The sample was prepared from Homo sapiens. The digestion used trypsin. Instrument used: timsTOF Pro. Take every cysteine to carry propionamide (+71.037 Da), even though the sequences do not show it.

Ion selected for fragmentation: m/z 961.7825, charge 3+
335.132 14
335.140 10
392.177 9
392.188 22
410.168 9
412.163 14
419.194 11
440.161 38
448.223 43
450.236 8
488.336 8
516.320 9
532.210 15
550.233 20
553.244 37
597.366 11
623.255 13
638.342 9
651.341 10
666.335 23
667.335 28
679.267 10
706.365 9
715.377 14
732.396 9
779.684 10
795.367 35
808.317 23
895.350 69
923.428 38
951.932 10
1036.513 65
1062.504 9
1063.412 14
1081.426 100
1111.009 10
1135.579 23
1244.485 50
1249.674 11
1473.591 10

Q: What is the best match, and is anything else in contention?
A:
* (-17.03)-QPGCLLEQLVLYDIYWSEEMEDR (prob. 99%)

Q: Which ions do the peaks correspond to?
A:
mz,ion
412.163,a4
419.194,y3
440.161,b4
532.210,y4-H2O
550.233,y4
553.244,b5
666.335,b6
679.267,y5
795.367,b7
808.317,y6
895.350,y7
923.428,b8
1036.513,b9
1063.412,y8-H2O
1081.426,y8
1135.579,b10
1244.485,y9

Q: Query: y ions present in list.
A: y3, y4, y5, y6, y7, y8 and y9.

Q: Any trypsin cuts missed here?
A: It has none.

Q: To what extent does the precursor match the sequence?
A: Calculated m/z: 961.7787; error: +3.9 ppm.